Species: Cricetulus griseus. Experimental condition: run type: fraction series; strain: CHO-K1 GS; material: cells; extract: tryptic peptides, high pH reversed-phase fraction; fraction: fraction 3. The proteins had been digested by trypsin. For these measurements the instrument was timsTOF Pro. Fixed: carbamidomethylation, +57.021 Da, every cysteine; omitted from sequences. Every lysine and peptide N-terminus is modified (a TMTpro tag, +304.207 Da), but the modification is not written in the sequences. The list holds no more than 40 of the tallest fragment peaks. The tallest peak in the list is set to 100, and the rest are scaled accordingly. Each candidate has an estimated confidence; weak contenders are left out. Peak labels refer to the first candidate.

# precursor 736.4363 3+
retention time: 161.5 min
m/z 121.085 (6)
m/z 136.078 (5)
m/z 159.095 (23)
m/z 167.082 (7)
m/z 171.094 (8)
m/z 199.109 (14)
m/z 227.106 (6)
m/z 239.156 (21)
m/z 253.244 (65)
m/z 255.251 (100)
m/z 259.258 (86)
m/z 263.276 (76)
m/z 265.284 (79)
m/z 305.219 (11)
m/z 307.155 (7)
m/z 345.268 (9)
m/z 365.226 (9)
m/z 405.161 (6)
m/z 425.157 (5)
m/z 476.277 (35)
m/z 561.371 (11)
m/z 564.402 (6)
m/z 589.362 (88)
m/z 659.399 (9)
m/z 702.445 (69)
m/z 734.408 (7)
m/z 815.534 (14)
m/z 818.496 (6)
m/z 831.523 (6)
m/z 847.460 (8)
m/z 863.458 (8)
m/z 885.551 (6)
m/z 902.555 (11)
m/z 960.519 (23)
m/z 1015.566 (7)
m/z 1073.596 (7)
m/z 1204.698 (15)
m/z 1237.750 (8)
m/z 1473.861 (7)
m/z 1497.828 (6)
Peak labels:
ion	m/z
y7	1204.698
b2 +GN	476.277
b3 +I	589.362
b4 +I	702.445
b5 +I	815.534
b6 +S	902.555
b10(2+)	831.523
b6-NH3	885.551
a3	561.371
internal-PEK	659.399
internal-EKWD	863.458
internal-PEKWDI	1073.596
Best match: GNIIISTPEKWDIL - very strong, 99%
PTMs: only the fixed ones | Elemental formula: C90[13C]14H169N19[15N]4O28 | Calculated mass: 2206.2859 Da | Matched intensity: 31% | Bonds covered: 7 of 13 | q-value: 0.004 | Protein: U5 small nuclear ribonucleoprotein 200 kDa helicase (Snrnp200, A0A8C2MZ99) | Location: 1422-1435 | Neutral mass: 2206.287 Da